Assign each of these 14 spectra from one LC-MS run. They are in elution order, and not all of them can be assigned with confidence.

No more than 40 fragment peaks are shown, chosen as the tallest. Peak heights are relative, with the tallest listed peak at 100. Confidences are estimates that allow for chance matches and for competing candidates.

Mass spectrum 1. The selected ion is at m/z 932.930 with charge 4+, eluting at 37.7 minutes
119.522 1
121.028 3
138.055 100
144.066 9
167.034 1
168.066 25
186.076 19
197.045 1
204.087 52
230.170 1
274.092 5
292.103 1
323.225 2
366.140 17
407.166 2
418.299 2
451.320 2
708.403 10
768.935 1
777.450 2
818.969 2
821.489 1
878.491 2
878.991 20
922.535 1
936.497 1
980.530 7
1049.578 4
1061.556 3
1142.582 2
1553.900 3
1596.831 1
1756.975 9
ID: [TMTpro]-GGNVTLPC[Carbamidomethyl]K[TMTpro], glycosylated (about 2175 Da of glycan, composition uncertain)
Assignment confidence: fairly high, 90%
Measured neutral mass: 3727.691 Da
Assigned peaks: 138.06 HexNAc fragment; 144.07 HexNAc fragment; 168.07 HexNAc-2H2O; 186.08 HexNAc-H2O; 204.09 HexNAc; 366.14 HexHexNAc; 451.32 y1; 708.40 y3; 777.45 Y0²⁺; 821.49 y4; 878.99 Y1²⁺; 922.54 y5; 980.53 Y2²⁺; 1061.56 Y3²⁺; 1142.58 Y4²⁺; 1553.90 Y0; 1756.98 Y1

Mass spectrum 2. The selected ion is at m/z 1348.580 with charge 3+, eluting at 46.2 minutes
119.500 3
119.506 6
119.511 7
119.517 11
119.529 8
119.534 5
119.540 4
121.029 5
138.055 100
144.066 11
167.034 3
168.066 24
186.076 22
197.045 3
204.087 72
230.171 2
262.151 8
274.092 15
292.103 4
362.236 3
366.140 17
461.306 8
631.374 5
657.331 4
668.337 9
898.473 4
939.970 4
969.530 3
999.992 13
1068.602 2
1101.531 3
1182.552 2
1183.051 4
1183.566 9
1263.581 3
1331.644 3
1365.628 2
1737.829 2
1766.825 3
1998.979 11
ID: [TMTpro]-FEN[Glycan:HexNAc5Hex4NeuAc2]QTGFPPPDSR as its M+2 isotope
Assignment confidence: fairly high, 90%
Monoisotopic mass: 4040.6851 Da
Backbone bonds with an ion: 3 of 12
Measured neutral mass: 4042.718 Da (M+2 peak)
Assigned peaks: 138.06 HexNAc fragment; 144.07 HexNAc fragment; 168.07 HexNAc-2H2O; 186.08 HexNAc-H2O; 204.09 HexNAc; 262.15 y2; 274.09 NeuAc-H2O; 292.10 NeuAc; 366.14 HexHexNAc; 668.34 y6; 999.99 Y1²⁺; 1101.53 y10; 1182.55 Y3²⁺; 1183.05 Y3²⁺ isotope; 1263.58 Y4²⁺; 1998.98 Y1

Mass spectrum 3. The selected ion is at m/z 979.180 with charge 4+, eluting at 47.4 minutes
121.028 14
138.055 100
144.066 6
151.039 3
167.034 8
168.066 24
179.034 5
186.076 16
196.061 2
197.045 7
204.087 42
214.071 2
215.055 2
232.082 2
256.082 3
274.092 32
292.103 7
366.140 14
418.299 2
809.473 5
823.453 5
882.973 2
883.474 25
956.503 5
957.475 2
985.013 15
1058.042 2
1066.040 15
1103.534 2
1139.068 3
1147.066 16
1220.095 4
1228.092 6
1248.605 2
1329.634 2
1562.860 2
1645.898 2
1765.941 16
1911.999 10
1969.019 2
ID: [TMTpro]-LYLDHNN[Glycan:HexNAc4Hex5Fuc1NeuAc2]LTR
Assignment confidence: fairly high, 90%
Monoisotopic mass: 3912.6841 Da
Backbone bonds with an ion: 2 of 9
Measured neutral mass: 3912.691 Da
Assigned peaks: 138.06 HexNAc fragment; 144.07 HexNAc fragment; 168.07 HexNAc-2H2O; 186.08 HexNAc-H2O; 204.09 HexNAc; 274.09 NeuAc-H2O; 292.10 NeuAc; 366.14 HexHexNAc; 418.30 b1; 809.47 b4; 883.47 Y1²⁺; 956.50 Y1+Fuc²⁺; 985.01 Y2²⁺; 1058.04 Y2+Fuc²⁺; 1066.04 Y3²⁺; 1147.07 Y4²⁺; 1228.09 Y5²⁺; 1562.86 Y0; 1765.94 Y1; 1912.00 Y1+Fuc; 1969.02 Y2

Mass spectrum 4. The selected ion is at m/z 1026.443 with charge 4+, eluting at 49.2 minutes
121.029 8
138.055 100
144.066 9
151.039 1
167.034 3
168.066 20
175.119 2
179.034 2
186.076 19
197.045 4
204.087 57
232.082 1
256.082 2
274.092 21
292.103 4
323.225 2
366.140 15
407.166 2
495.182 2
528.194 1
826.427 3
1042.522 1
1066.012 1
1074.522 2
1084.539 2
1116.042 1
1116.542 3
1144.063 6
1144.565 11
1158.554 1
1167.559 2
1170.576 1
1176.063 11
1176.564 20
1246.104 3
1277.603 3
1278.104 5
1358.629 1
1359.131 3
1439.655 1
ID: [TMTpro]-GTFTDC[Carbamidomethyl]ALAN[Glycan:HexNAc5Hex4NeuAc1]M[Oxidation]TEQIR
Assignment confidence: fairly high, 90%
Monoisotopic mass: 4101.7348 Da
Backbone bonds with an ion: 3 of 15
Measured neutral mass: 4101.743 Da
Assigned peaks: 138.06 HexNAc fragment; 144.07 HexNAc fragment; 168.07 HexNAc-2H2O; 175.12 y1; 186.08 HexNAc-H2O; 204.09 HexNAc; 274.09 NeuAc-H2O; 292.10 NeuAc; 366.14 HexHexNAc; 528.19 Hex2HexNAc; 826.43 b5; 1074.52 y9-NH3; 1144.57 y10-H2O; 1170.58 b8; 1176.06 Y1²⁺; 1176.56 Y1²⁺ isotope; 1277.60 Y2²⁺; 1278.10 Y2²⁺ isotope; 1358.63 Y3²⁺; 1359.13 Y3²⁺ isotope; 1439.66 Y4²⁺

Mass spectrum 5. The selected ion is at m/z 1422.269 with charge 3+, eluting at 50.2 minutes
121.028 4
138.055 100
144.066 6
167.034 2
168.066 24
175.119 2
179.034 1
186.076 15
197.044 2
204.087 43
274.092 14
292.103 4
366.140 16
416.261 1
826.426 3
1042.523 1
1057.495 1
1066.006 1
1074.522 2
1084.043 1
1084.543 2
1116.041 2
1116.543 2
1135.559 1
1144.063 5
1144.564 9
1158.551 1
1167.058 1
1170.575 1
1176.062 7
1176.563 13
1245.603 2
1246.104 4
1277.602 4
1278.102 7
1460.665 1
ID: [TMTpro]-GTFTDC[Carbamidomethyl]ALAN[Glycan:HexNAc5Hex5NeuAc1]M[Oxidation]TEQIR
Assignment confidence: fairly high, 90%
Monoisotopic mass: 4263.7876 Da
Backbone bonds with an ion: 5 of 15
Measured neutral mass: 4263.785 Da
Assigned peaks: 138.06 HexNAc fragment; 144.07 HexNAc fragment; 168.07 HexNAc-2H2O; 175.12 y1; 186.08 HexNAc-H2O; 204.09 HexNAc; 274.09 NeuAc-H2O; 292.10 NeuAc; 366.14 HexHexNAc; 416.26 y3; 826.43 b5; 1057.50 b7; 1074.52 y9-NH3; 1170.58 b8; 1176.06 Y1²⁺; 1176.56 Y1²⁺ isotope; 1277.60 Y2²⁺; 1278.10 Y2²⁺ isotope

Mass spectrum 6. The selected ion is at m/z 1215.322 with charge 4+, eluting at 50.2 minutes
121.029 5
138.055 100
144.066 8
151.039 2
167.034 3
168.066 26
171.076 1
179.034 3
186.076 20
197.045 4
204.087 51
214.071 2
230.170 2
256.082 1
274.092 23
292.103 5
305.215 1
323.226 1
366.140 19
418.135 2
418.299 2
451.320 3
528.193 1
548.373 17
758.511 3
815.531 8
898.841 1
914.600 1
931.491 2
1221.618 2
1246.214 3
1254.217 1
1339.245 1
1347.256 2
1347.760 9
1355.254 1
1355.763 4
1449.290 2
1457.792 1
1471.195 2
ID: [TMTpro]-LHINHNN[Glycan:HexNAc4Hex6NeuAc2]LTESVGPLPK[TMTpro]
Assignment confidence: fairly high, 90%
Monoisotopic mass: 4857.2457 Da
Backbone bonds with an ion: 6 of 16
Measured neutral mass: 4857.259 Da
Assigned peaks: 138.06 HexNAc fragment; 144.07 HexNAc fragment; 168.07 HexNAc-2H2O; 186.08 HexNAc-H2O; 204.09 HexNAc; 274.09 NeuAc-H2O; 292.10 NeuAc; 305.22 cleaved tag; 366.14 HexHexNAc; 418.30 b1; 451.32 y1; 528.19 Hex2HexNAc; 548.37 y2; 758.51 y4; 815.53 y5; 898.84 Y1³⁺; 914.60 y6; 1246.21 Y0²⁺; 1347.76 Y1²⁺; 1449.29 Y2²⁺

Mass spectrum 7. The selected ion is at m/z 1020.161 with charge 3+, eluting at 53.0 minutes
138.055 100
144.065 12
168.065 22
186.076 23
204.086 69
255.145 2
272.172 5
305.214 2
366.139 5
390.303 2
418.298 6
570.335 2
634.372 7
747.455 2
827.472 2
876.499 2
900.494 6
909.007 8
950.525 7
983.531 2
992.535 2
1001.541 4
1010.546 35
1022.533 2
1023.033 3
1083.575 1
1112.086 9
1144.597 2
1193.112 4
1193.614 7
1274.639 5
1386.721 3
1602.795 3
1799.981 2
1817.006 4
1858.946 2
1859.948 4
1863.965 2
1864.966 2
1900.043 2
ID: [TMTpro]-ITDIEN[Glycan:HexNAc3Hex3Fuc1]GSLANIPR
Assignment confidence: fairly high, 90%
Monoisotopic mass: 3057.4560 Da
Backbone bonds with an ion: 7 of 13
Measured neutral mass: 3057.461 Da
Assigned peaks: 138.06 HexNAc fragment; 144.07 HexNAc fragment; 168.07 HexNAc-2H2O; 186.08 HexNAc-H2O; 204.09 HexNAc; 255.15 y2-NH3; 272.17 y2; 305.21 cleaved tag; 366.14 HexHexNAc; 390.30 a1; 418.30 b1; 570.34 y5; 634.37 b3; 747.46 b4; 827.47 y8; 876.50 b5; 909.01 Y0²⁺; 1010.55 Y1²⁺; 1083.58 Y1+Fuc²⁺; 1112.09 Y2²⁺; 1193.11 Y3²⁺; 1193.61 Y3²⁺ isotope; 1817.01 Y0

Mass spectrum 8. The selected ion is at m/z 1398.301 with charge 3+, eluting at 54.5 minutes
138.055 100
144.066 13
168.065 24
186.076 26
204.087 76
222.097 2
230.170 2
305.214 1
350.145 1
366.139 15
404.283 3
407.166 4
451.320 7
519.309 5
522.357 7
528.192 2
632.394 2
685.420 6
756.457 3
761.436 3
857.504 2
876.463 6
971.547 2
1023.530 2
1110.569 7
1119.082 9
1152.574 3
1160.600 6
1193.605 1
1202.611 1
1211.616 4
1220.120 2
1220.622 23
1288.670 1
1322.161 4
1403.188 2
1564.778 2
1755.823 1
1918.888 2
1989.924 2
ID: [TMTpro]-VDLEDFENNTAYAK[TMTpro] carrying about 1956 Da of N-glycan of unsettled composition
Assignment confidence: fairly high, 90%
Measured neutral mass: 4191.881 Da
Assigned peaks: 138.06 HexNAc fragment; 144.07 HexNAc fragment; 168.07 HexNAc-2H2O; 186.08 HexNAc-H2O; 204.09 HexNAc; 305.21 cleaved tag; 366.14 HexHexNAc; 404.28 b1; 451.32 y1; 519.31 b2; 522.36 y2; 528.19 Hex2HexNAc; 632.39 b3; 685.42 y3; 756.46 y4; 761.44 b4; 857.50 y5; 876.46 b5; 971.55 y6; 1023.53 b6; 1119.08 Y0²⁺; 1152.57 b7; 1220.62 Y1²⁺; 1322.16 Y2²⁺; 1403.19 Y3²⁺

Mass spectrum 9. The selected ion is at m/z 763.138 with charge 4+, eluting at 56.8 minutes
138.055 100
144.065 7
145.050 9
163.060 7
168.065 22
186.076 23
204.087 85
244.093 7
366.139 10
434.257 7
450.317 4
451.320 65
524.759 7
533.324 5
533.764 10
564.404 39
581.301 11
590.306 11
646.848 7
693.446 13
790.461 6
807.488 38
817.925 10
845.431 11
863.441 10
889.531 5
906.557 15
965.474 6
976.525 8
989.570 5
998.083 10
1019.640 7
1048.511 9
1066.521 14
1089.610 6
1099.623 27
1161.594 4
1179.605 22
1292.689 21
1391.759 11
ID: [TMTpro]-EVN[Glycan:HexNAc2Hex4]DTLLVNELK[TMTpro]
Assignment confidence: fairly high, 90%
Monoisotopic mass: 3048.5245 Da
Backbone bonds with an ion: 9 of 11
Measured neutral mass: 3048.523 Da
Assigned peaks: 138.06 HexNAc fragment; 144.07 HexNAc fragment; 168.07 HexNAc-2H2O; 186.08 HexNAc-H2O; 204.09 HexNAc; 244.09 internal NE; 366.14 HexHexNAc; 434.26 b1; 451.32 y1; 533.32 b2; 564.40 y2; 693.45 y3; 790.46 y4-NH3; 807.49 y4; 845.43 b5-H2O; 863.44 b5; 889.53 y5-NH3; 906.56 y5; 976.53 b6; 998.08 Y0²⁺; 1019.64 y6; 1089.61 b7; 1099.62 Y1²⁺

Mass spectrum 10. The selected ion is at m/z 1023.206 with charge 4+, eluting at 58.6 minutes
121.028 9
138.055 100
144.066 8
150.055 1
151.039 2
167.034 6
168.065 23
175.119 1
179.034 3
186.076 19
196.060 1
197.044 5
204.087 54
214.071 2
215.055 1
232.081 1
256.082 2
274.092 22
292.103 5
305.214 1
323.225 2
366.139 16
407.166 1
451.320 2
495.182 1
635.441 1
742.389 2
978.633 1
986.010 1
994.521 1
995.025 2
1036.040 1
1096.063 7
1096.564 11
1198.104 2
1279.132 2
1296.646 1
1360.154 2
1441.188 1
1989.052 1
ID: unidentified
Measured neutral mass: 4088.795 Da

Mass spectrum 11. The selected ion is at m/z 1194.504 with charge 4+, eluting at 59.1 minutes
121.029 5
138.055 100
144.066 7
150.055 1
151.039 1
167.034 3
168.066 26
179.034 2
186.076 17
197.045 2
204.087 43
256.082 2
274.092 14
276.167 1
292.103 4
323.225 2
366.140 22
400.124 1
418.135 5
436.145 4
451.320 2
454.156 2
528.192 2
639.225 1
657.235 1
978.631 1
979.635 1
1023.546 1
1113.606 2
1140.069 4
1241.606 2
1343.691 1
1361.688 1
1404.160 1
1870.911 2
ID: not identified
Measured neutral mass: 4773.987 Da

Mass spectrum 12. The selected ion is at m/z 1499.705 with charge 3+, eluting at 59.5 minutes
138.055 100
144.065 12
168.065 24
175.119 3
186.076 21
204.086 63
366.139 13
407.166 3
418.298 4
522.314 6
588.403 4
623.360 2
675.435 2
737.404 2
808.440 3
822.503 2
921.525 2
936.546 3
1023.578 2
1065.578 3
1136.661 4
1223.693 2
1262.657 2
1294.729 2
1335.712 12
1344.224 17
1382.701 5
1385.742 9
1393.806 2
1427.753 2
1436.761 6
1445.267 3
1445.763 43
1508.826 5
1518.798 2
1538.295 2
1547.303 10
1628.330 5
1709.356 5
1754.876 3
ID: [TMTpro]-LGLSFNSISAVDN[Glycan:HexNAc5Hex4Fuc1]GSLANTPHLR
Assignment confidence: fairly high, 90%
Monoisotopic mass: 4496.1024 Da
Backbone bonds with an ion: 18 of 22
Measured neutral mass: 4496.093 Da
Assigned peaks: 138.06 HexNAc fragment; 144.07 HexNAc fragment; 168.07 HexNAc-2H2O; 175.12 y1; 186.08 HexNAc-H2O; 204.09 HexNAc; 366.14 HexHexNAc; 418.30 b1; 522.31 y4; 588.40 b3; 623.36 y5; 675.44 b4; 737.40 y6; 808.44 y7; 822.50 b5; 921.53 y8; 936.55 b6; 1023.58 b7; 1065.58 y10; 1136.66 b8; 1223.69 b9; 1294.73 b10; 1344.22 Y0²⁺; 1393.81 b11; 1445.76 Y1²⁺; 1508.83 b12; 1518.80 Y1+Fuc²⁺; 1547.30 Y2²⁺; 1628.33 Y3²⁺; 1709.36 Y4²⁺

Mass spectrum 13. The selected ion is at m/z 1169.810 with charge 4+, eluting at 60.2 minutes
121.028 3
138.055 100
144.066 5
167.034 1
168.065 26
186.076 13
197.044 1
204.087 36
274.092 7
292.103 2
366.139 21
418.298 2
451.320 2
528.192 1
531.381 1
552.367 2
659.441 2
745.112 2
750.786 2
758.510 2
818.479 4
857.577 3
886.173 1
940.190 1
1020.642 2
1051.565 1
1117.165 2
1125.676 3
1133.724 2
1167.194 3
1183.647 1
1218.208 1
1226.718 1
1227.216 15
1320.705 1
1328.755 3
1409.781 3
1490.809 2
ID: [TMTpro]-LLQVVYLHSNNITK[TMTpro] with an N-glycan of about 2426 Da, composition not settled
Assignment confidence: fairly high, 90%
Measured neutral mass: 4675.211 Da
Assigned peaks: 138.06 HexNAc fragment; 144.07 HexNAc fragment; 168.07 HexNAc-2H2O; 186.08 HexNAc-H2O; 204.09 HexNAc; 366.14 HexHexNAc; 418.30 b1; 451.32 y1; 528.19 Hex2HexNAc; 531.38 b2; 552.37 y2; 659.44 b3; 750.79 Y0³⁺; 758.51 b4; 818.48 Y1³⁺; 857.58 b5; 886.17 Y2³⁺; 940.19 Y3³⁺; 1020.64 b6; 1125.68 Y0²⁺; 1133.72 b7; 1227.22 Y1²⁺; 1328.76 Y2²⁺; 1409.78 Y3²⁺; 1490.81 Y4²⁺

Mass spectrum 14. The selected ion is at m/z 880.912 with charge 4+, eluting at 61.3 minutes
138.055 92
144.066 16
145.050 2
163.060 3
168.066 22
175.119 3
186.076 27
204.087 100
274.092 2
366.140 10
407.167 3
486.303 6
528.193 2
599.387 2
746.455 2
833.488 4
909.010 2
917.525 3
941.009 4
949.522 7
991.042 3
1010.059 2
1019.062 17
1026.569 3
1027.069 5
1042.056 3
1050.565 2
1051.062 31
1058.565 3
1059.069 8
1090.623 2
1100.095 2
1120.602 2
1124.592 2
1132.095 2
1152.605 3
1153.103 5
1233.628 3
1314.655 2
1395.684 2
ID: [TMTpro]-M[Oxidation]IENGSLSFLPTLR, glycosylated (about 1623 Da of glycan, composition uncertain)
Assignment confidence: fairly high, 90%
Measured neutral mass: 3519.619 Da
Assigned peaks: 138.06 HexNAc fragment; 144.07 HexNAc fragment; 168.07 HexNAc-2H2O; 175.12 y1; 186.08 HexNAc-H2O; 204.09 HexNAc; 366.14 HexHexNAc; 486.30 y4; 528.19 Hex2HexNAc; 599.39 y5; 746.46 y6; 833.49 y7; 949.52 Y0²⁺; 1051.06 Y1²⁺; 1090.62 y10; 1233.63 Y3²⁺; 1314.66 Y4²⁺; 1395.68 Y5²⁺

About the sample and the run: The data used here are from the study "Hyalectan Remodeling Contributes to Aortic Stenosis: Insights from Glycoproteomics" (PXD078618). The sample under study is from Homo sapiens. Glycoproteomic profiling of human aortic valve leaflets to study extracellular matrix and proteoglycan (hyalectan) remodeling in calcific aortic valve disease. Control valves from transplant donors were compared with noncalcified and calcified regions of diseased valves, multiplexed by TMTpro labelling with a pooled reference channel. The digesting enzyme was trypsin. Fragmentation by HCD; spectra measured on Orbitrap Ascend.